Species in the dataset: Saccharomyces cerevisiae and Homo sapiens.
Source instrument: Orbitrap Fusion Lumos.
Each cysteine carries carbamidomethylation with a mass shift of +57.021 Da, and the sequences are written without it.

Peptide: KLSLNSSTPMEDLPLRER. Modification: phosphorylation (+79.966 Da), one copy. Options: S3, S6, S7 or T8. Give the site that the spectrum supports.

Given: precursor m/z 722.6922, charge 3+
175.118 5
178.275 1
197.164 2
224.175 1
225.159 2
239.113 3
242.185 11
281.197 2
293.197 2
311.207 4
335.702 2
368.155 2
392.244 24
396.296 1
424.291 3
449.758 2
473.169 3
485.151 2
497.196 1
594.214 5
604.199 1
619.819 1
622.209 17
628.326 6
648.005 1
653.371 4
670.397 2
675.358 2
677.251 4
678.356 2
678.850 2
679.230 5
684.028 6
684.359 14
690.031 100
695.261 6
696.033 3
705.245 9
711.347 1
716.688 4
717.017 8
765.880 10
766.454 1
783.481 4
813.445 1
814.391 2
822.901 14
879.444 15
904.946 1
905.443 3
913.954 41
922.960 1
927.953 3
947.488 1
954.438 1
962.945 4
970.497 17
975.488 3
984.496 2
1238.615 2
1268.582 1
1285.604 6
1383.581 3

Putting the modification on S3 matches y13²⁺ at 765.880, y14²⁺ at 822.901 and y15²⁺ at 879.444; putting it on S6 does not. There is a fit between y13²⁺ at 765.880, y14²⁺ at 822.901 and y15²⁺ at 879.444 and S3, and none between y13²⁺ at 765.880, y14²⁺ at 822.901 and y15²⁺ at 879.444 and S7. The ion evidence from y13²⁺ at 765.880, y14²⁺ at 822.901 and y15²⁺ at 879.444 matches a modified S3 and not a modification on T8. KLS(+79.97)LNSSTPMEDLPLRER, modified at S3.

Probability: 0.99
Labelled peaks: parent-H3PO4³⁺ 690.031, y16-H3PO4²⁺ 913.954, y6²⁺ 392.244, y17-H3PO4²⁺ 970.497, y15²⁺ 879.444, y14²⁺ 822.901, b2 242.185, y13²⁺ 765.880, parent-NH3³⁺ 717.017, y10²⁺ 628.326, b12-H3PO4 1285.604, y1 175.118, y16²⁺ 962.945, y6 783.481, y5-NH3 653.371, b3-H3PO4 311.207, parent-H2O³⁺ 716.688, b4-H3PO4 424.291, b12 1383.581, internal-PMED 473.169, y11²⁺ 678.850, y7²⁺ 449.758, y14-NH3²⁺ 814.391, b2-NH3 225.159, y5²⁺ 335.702, y5 670.397, y10-NH3 1238.615, b8-H3PO4 813.445, b17-H3PO4²⁺ 947.488, b2-H2O 224.175, y16-NH3²⁺ 954.438, y6-NH3 766.454